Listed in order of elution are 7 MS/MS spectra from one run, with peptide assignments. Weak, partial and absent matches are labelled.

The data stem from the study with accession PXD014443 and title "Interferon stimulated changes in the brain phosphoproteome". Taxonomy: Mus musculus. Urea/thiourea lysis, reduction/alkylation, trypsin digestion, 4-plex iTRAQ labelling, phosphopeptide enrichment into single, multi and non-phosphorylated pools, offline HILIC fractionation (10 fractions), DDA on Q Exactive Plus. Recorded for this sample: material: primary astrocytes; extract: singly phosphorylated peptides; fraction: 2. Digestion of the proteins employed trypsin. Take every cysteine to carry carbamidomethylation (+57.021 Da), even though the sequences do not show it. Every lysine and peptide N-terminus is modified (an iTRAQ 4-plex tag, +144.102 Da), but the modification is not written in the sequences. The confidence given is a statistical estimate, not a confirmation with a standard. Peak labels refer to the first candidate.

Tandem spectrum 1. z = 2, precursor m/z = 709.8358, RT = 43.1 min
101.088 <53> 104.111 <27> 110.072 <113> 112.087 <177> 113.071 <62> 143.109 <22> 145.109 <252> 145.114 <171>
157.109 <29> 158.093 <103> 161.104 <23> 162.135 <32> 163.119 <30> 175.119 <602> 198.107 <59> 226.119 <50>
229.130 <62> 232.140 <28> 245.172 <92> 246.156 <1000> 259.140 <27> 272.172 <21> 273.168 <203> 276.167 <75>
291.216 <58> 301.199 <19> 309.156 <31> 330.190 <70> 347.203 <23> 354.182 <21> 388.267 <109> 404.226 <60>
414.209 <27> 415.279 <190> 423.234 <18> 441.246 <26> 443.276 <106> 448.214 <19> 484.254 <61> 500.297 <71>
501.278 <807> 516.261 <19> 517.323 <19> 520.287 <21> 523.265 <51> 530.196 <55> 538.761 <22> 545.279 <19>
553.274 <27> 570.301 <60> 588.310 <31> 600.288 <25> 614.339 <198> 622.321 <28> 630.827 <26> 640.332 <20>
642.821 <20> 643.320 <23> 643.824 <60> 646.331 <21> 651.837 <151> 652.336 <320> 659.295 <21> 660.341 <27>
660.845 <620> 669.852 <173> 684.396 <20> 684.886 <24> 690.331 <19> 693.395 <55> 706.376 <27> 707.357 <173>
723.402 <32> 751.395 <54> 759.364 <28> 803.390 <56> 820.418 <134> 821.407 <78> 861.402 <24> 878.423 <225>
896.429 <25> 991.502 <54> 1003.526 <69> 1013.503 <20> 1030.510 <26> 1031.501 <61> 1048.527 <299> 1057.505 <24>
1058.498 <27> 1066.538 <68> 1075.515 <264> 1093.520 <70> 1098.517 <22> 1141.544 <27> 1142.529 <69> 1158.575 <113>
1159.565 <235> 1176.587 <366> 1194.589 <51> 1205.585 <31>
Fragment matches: y1 +R = 175.119, y2 +T = 276.167, y3 +A = 347.203, y4 +G = 404.226, y5 +P = 501.278, b1 +Q = 273.168, b2 +G = 330.190, b3 +L = 443.276, b4 +G = 500.297, b5 +N = 614.339, b6 +H = 751.395, y1-H2O = 157.109, y1-NH3 = 158.093, y2-NH3 = 259.140, y5-NH3 = 484.254, y6-H3PO4 = 570.301, y7-H3PO4 = 707.357, y7-H3PO4 2+ = 354.182, y8-H3PO4 = 821.407, y9-H3PO4 = 878.423, y10-H3PO4 = 991.502, y11-H3PO4 = 1048.527, b7-H3PO4 = 820.418, b10-H3PO4 2+ = 523.265, a1 = 245.172, a3 = 415.279, a6 = 723.402, p-H3PO4 2+ = 660.845, int PGA = 226.119, imm H = 110.072, imm R-NH3 = 112.087, cleaved tag = 145.109
Matches:
  QGLGNHS[Phospho]PGATR | 0.99
Chemical formula: C52[13C]3H92N20[15N]O21P | Theoretical neutral mass: 1417.6585 Da | Error: -1.0 ppm | From protein: Amyloid beta A4 precursor protein-binding family B member 1-interacting protein (Apbb1ip, Q8R5A3) | Position in protein: 501-512 | Precursor neutral mass: 1417.657 Da

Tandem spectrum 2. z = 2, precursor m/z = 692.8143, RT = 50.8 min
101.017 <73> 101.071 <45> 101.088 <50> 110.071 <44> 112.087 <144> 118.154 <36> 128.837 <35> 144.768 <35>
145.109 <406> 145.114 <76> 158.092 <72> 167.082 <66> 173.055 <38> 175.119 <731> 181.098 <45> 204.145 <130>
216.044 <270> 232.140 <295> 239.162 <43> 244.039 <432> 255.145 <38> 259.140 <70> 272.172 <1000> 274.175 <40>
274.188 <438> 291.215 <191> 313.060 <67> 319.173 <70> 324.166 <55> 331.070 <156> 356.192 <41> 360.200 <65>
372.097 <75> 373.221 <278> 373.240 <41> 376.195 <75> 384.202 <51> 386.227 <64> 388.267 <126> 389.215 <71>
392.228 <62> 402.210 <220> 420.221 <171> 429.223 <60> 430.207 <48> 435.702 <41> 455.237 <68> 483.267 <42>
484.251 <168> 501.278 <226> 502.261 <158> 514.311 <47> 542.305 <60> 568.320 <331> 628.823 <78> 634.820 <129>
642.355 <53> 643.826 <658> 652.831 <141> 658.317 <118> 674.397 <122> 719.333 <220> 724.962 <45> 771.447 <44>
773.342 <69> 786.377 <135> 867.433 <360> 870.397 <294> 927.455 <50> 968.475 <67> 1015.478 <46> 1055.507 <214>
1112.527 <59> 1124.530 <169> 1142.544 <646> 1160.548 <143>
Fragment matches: y1 +R = 175.119, y2 +P = 272.172, b1 +S = 232.140, b2 +S = 319.173, b3 +T = 420.221, b6 +PSD = 719.333, y1-NH3 = 158.092, y2-NH3 = 255.145, y4-H3PO4 = 455.237, y5-H3PO4 = 568.320, y8-H3PO4 = 867.433, y9-H3PO4 = 968.475, y10-H3PO4 = 1055.507, b3-H2O = 402.210, b9-H3PO4 = 1015.478, b10-H3PO4 = 1112.527, a1 = 204.145, a3 = 392.228, p-H3PO4 2+ = 643.826, imm R-NH3 = 112.087, cleaved tag = 145.109
Matches:
  SSTPSDINS[Phospho]PR | 0.99
Chemical formula: C50[13C]3H90N16[15N]O24P | Theoretical neutral mass: 1383.6153 Da | Error: -0.9 ppm | From protein: Kazrin (Kazn, Q69ZS8) | Position in protein: 335-345 | Precursor neutral mass: 1383.614 Da

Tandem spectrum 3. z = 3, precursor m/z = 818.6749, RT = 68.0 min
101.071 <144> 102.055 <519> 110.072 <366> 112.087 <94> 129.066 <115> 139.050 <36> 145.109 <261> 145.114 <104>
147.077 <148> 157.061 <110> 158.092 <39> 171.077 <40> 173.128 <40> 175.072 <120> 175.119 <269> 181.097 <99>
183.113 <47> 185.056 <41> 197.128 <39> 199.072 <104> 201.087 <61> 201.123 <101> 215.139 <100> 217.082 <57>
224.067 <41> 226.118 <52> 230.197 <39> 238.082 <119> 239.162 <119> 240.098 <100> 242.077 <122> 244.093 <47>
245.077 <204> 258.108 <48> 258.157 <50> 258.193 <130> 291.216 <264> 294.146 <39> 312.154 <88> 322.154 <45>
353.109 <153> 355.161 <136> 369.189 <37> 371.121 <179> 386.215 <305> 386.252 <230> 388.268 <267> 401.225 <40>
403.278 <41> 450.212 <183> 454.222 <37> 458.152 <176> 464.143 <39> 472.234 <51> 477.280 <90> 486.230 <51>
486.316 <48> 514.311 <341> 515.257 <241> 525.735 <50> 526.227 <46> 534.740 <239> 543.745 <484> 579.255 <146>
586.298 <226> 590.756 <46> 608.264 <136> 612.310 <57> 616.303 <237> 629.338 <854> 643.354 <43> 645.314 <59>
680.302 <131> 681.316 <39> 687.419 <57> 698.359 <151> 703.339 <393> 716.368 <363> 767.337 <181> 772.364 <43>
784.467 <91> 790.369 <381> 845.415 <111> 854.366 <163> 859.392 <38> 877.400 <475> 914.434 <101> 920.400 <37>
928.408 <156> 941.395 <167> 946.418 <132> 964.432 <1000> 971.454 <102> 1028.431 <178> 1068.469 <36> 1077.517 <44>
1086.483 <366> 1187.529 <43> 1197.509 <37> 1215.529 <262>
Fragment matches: y1 +R = 175.119, y2 +M[Oxidation] = 322.154, y3 +Q = 450.212, y4 +E = 579.255, y5 +T = 680.302, y6 +S = 767.337, y7 +S = 854.366, y8 +S = 941.395, y9 +S = 1028.431, b1 +I = 258.193, b2 +Q = 386.252, b3 +Q = 514.311, b4 +D = 629.338, b5 +S = 716.368, b6 +E = 845.415, y1-NH3 = 158.092, y2-CH4SO = 258.157, y3-CH4SO = 386.215, y4-CH4SO = 515.257, y5-CH4SO = 616.303, y6-CH4SO = 703.339, y7-CH4SO = 790.369, y8-CH4SO = 877.400, y9-CH4SO = 964.432, y10-CH4SO = 1077.517, b4-NH3 = 612.310, b5-H2O = 698.359, b7-H3PO4 = 914.434, b8-H3PO4 = 971.454, b9-H3PO4 = 1086.483, b10-H3PO4 = 1215.529, a1 = 230.197, a3 = 486.316, imm Q = 101.071, imm E = 102.055, imm R-NH3 = 112.087, cleaved tag = 145.109
Matches:
  IQQDSES[Phospho]GDELSSSSTEQM[Oxidation]R | 0.99
Chemical formula: C89[13C]3H153N27[15N]O46PS | Theoretical neutral mass: 2453.0023 Da | Error: +0.2 ppm | From protein: Rho GTPase-activating protein 12 (Arhgap12, Q8C0D4) | Position in protein: 207-226 | Precursor neutral mass: 2453.003 Da

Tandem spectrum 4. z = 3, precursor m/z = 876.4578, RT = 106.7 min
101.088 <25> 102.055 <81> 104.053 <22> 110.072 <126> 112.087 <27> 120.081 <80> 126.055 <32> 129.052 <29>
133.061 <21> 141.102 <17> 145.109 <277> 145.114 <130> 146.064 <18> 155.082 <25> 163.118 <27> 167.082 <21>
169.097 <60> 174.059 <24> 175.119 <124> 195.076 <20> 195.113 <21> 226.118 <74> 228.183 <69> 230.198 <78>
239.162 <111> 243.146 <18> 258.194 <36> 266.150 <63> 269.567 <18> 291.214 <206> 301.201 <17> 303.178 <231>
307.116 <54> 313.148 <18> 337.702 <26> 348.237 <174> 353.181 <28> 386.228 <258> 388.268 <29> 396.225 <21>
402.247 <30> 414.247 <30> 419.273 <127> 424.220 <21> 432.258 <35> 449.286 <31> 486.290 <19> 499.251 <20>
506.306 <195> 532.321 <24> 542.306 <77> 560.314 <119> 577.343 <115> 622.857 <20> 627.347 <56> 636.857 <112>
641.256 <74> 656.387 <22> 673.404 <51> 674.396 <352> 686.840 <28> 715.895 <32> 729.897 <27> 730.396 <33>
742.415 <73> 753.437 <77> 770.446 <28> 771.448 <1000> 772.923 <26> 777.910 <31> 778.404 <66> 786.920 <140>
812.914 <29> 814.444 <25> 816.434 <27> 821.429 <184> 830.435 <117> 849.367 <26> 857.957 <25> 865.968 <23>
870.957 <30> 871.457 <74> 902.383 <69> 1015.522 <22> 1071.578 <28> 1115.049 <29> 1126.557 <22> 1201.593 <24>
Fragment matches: y1 +K = 291.214, y2 +G = 348.237, y3 +A = 419.273, y4 +S = 506.306, y5 +A = 577.343, y6 +P = 674.396, y6 2+ = 337.702, y7 +P = 771.448, y7 2+ = 386.228, b1 +L = 258.194, b3 +SS = 432.258, b4 +Q = 560.314, b5 +L = 673.404, y3-NH3 = 402.247, y6-H2O = 656.387, y7-H2O = 753.437, b3-H2O = 414.247, b4-H2O = 542.306, b6-H3PO4 = 742.415, b7-H3PO4 = 871.457, b9-H3PO4 2+ = 636.857, b10-H3PO4 2+ = 729.897, b11-H3PO4 2+ = 786.920, b12-H3PO4 2+ = 830.435, a1 = 230.198, a4 = 532.321, int PA-CO = 141.102, int PA = 169.097, int PP = 195.113, int PPA = 266.150, int PPAS = 353.181, int PPASA = 424.220, imm E = 102.055, cleaved tag = 145.109, b10-H3PO4 2+ M+1 = 730.396
Matches:
  LSSQLS[Phospho]EEKWNSVPPASAGK | 0.99
Chemical formula: C104[13C]9H184N28[15N]3O38P | Theoretical neutral mass: 2626.3369 Da | Error: +5.6 ppm | From protein: Protein LYRIC (Mtdh, Q80WJ7) | Position in protein: 292-311 | Precursor neutral mass: 2626.352 Da

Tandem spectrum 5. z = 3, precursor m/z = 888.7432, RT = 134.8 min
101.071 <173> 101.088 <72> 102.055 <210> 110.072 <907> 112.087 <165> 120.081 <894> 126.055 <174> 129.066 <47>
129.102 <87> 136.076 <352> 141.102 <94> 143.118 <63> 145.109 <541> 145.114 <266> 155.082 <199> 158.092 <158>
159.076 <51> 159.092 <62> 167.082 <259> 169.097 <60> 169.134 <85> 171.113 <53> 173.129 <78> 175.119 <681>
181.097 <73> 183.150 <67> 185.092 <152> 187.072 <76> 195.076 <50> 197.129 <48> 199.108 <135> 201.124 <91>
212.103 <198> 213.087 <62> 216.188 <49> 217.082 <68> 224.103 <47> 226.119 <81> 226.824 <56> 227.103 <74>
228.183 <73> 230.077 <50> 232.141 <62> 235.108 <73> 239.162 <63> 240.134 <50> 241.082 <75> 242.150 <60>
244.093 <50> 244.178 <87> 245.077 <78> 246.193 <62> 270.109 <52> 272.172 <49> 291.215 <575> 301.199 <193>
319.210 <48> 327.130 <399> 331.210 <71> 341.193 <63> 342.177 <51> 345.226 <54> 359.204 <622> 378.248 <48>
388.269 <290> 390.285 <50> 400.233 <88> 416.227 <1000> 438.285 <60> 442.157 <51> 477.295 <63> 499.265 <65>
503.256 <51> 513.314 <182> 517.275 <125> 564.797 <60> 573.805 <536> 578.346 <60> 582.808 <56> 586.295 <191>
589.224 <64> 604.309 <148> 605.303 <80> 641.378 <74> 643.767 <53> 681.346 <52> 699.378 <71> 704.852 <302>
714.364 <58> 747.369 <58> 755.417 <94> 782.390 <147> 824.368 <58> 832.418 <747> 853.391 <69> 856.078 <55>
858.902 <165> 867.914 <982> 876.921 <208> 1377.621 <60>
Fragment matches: y1 +R = 175.119, y3 +PS = 359.204, b1 +V = 244.178, b2 +G = 301.199, b3 +D = 416.227, b4 +T = 517.275, b5 +S = 604.309, b7 +LD = 832.418, y1-NH3 = 158.092, y3-H2O = 341.193, y3-NH3 = 342.177, y11-H3PO4 2+ = 573.805, y13-H3PO4 2+ = 704.852, y16-H3PO4 2+ = 867.914, b4-H2O = 499.265, b5-H2O = 586.295, b6-H2O = 699.378, p-H3PO4 3+ = 856.078, int TG = 159.076, int PS-H2O = 167.082, int SL-CO = 173.129, int PS = 185.092, int SL = 201.124, int PN = 212.103, int DP = 213.087, int DT = 217.082, int ND = 230.077, int DPN = 327.130, int DPND = 442.157, int PNDFD = 589.224, imm R-NH3 = 112.087, imm F = 120.081, cleaved tag = 145.109
Matches:
  VGDTSLDPNDFDFTVTGRGS[Phospho]PSR | 0.35
  VGDTSLDPNDFDFT[Phospho]VTGRGSPSR | 0.30
  VGDTSLDPNDFDFTVT[Phospho]GRGSPSR | 0.25
From protein: Methyl-CpG-binding protein 2 (Mecp2, Q9Z2D6) | Position in protein: 145-167 | Precursor neutral mass: 2663.208 Da

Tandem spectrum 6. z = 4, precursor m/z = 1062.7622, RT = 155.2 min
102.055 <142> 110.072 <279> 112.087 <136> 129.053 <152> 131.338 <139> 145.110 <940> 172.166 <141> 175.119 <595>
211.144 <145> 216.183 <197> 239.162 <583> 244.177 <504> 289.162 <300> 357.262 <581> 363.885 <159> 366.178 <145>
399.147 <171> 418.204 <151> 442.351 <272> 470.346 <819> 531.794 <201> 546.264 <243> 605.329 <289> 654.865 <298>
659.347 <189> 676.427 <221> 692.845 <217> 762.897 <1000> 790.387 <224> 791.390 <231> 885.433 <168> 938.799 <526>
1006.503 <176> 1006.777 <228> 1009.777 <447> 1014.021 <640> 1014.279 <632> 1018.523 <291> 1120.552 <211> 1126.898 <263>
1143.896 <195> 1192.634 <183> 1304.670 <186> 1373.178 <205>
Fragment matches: y1 +R = 175.119, y2 +N = 289.162, y3 +E = 418.204, y4 +Q = 546.264, y5 +L = 659.347, y6 +M = 790.387, y7 2+ +K = 531.794, y8 2+ +F = 605.329, y9 2+ +V = 654.865, y11 2+ +SE = 762.897, b1 +V = 244.177, b2 +L = 357.262, b3 +L = 470.346, y8-NH3 = 1192.634, b5-H3PO4 = 676.427, a1 = 216.183, a3 = 442.351, imm E = 102.055, imm H = 110.072, imm R-NH3 = 112.087, cleaved tag = 145.110
Matches:
  VLLHS[Phospho]PGRPSS[Phospho]PRFSSLDLEEDSEVFKMLQENR | 0.45
  VLLHS[Phospho]PGRPSSPRFS[Phospho]SLDLEEDSEVFKMLQENR | 0.10
  VLLHS[Phospho]PGRPSSPRFSS[Phospho]LDLEEDSEVFKMLQENR | 0.10
  VLLHS[Phospho]PGRPS[Phospho]SPRFSSLDLEEDSEVFKMLQENR | 0.10
Precursor neutral mass: 4247.020 Da

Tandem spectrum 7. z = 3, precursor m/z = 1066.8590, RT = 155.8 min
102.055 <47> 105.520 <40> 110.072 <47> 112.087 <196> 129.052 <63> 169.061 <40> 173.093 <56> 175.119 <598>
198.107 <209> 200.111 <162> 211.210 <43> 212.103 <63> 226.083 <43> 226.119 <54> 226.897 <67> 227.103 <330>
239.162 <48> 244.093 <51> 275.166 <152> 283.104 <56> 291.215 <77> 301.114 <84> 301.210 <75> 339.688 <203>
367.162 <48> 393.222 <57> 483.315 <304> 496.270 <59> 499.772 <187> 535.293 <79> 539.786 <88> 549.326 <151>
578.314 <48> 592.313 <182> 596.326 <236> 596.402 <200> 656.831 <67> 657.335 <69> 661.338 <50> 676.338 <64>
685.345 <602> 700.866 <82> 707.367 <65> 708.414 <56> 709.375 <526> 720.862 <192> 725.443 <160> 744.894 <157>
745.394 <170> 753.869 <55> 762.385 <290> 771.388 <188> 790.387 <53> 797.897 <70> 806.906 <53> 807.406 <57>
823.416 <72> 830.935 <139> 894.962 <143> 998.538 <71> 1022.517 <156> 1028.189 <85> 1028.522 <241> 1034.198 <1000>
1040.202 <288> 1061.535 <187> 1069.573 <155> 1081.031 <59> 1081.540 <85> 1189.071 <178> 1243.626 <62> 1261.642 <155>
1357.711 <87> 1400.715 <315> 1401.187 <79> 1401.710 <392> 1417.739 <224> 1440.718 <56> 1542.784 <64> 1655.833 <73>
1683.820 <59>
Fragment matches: y1 +R = 175.119, y4 +AFR = 549.326, y4 2+ = 275.166, y5 2+ +E = 339.688, y6 +E = 807.406, y8 2+ +AL = 496.270, y9 2+ +S = 539.786, y10 2+ +L = 596.326, y12 +PE = 1417.739, y12 2+ = 709.375, y13 2+ +A = 744.894, y15 2+ +TA = 830.935, y17 2+ +GA = 894.962, b1 +R = 301.210, b5 = 823.416, y5-NH3 = 661.338, y6-NH3 = 790.387, y9-NH3 = 1061.535, y12-NH3 = 1400.715, y12-NH3 2+ = 700.866, y14-NH3 = 1542.784, b3-H3PO4 = 483.315, b4-H3PO4 = 596.402, b5-H3PO4 = 725.443, b8-H3PO4 = 998.538, b8-H3PO4 2+ = 499.772, b9-H3PO4 = 1069.573, b9-H3PO4 2+ = 535.293, b10-H3PO4 2+ = 592.313, b11-H3PO4 2+ = 656.831, b12-H3PO4 2+ = 685.345, b13-H3PO4 = 1440.718, b13-H3PO4 2+ = 720.862, b14-H3PO4 2+ = 771.388, b15-H3PO4 2+ = 806.906, p-H3PO4 3+ = 1034.198, int AT = 173.093, int NE-H2O = 226.083, int PE = 227.103, int NE = 244.093, int NEG-H2O = 283.104, int NEG = 301.114, imm E = 102.055, imm R-NH3 = 112.087, b11-H3PO4 2+ M+1 = 657.335, y13 2+ M+1 = 745.394, y12-NH3 M+1 = 1401.710
Matches:
  RLS[Phospho]LESEGANEGATAAPELSALEEAFRR | 0.98
Chemical formula: C129[13C]3H217N39[15N]O50P | Theoretical neutral mass: 3197.5476 Da | Error: +2.4 ppm | From protein: Tubulin polymerization-promoting protein (Tppp, Q7TQD2) | Position in protein: 29-56 | Precursor neutral mass: 3197.555 Da